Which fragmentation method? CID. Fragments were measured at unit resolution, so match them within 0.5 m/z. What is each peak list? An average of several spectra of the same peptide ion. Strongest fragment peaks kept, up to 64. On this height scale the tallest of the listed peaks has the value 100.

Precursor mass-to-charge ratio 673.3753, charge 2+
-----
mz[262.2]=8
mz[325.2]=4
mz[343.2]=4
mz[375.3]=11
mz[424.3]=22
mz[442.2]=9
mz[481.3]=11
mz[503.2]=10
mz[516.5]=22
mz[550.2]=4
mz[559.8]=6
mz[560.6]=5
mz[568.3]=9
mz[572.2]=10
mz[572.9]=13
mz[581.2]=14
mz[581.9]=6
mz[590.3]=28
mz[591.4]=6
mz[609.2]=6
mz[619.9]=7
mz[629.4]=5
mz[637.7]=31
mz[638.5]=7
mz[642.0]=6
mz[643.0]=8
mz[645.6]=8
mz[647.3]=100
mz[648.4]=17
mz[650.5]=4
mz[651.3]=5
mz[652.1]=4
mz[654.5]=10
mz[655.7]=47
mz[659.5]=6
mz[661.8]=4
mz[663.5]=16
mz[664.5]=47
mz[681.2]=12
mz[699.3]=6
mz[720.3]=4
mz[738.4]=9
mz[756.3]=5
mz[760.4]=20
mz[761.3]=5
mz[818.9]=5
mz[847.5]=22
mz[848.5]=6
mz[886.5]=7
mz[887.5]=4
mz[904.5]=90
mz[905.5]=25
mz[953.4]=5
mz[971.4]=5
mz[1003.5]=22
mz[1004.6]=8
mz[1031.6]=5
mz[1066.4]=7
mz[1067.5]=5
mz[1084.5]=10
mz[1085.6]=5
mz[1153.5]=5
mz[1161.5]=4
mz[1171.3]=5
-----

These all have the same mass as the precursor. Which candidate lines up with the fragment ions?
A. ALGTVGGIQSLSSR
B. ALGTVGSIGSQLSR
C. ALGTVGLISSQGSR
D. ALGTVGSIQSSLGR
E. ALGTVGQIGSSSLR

Candidate B. Matched b and y ion counts: 12 for A, 20 for B, 12 for C, 13 for D and 12 for E.

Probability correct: 99%
Matched peaks: 262.2 (y2), 375.3 (y3), 503.2 (y4), 590.3 (y5), 647.3 (y6), 760.4 (y7), 847.5 (y8), 904.5 (y9), 1003.5 (y10), 1161.5 (y12), 581.2 (y12^2+), 637.7 (y13^2+), 343.2 (b4), 442.2 (b5), 699.3 (b8), 756.3 (b9), 971.4 (b11), 1084.5 (b12), 886.5 (y9-H2O), 325.2 (b4-H2O), 481.3 (b6-H2O), 568.3 (b7-H2O), 738.4 (b9-H2O), 953.4 (b11-H2O), 1153.5 (b13-H2O), 424.3 (b5-H2O or y8^2+), 572.2 (y5-H2O or y12-H2O^2+), 664.5 (parent-H2O^2+), 591.4 (y5 isotope), 648.4 (y6 isotope), 761.3 (y7 isotope), 848.5 (y8 isotope), 905.5 (y9 isotope), 1004.6 (y10 isotope), 1085.6 (b12 isotope)